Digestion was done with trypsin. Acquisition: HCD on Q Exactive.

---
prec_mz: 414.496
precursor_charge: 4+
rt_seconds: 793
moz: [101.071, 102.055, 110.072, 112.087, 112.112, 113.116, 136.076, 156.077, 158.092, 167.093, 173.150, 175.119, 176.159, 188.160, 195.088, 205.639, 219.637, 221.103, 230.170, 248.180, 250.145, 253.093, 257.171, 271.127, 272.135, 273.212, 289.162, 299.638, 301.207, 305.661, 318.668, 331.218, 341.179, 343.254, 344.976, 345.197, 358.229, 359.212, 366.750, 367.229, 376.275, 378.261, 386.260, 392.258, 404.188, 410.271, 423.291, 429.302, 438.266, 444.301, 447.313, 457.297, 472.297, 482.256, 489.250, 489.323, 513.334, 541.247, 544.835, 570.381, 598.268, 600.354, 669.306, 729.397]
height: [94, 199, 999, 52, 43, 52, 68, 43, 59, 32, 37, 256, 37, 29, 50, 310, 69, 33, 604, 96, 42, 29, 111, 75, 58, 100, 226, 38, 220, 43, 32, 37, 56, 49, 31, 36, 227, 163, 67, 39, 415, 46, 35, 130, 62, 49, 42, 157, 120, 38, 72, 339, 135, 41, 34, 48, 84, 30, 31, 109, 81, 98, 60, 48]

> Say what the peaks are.
175.12 → y1
366.75 → y4^2+
423.29 → y5^2+
544.84 → y7^2+
301.21 → b1
438.27 → b2
219.64 → b2^2+
341.18 → b4^2+
158.09 → y1-NH3
600.35 → y8-H2O^2+
273.21 → a1
410.27 → a2
102.06 → imm E
110.07 → imm H
112.09 → imm R-NH3
230.17 → tag ion

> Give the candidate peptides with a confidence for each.
- (+229.16)-AHENEITK(+229.16)VR, 0.99
Another precursor seems to contribute: (+229.16)-AGVLAGHDNR, 3+, precursor 413.56. Ions: y2 289.16, b2 358.23, y3 404.19, b3 457.30, y4 541.25, b4 570.38, y5 598.27, y6 669.31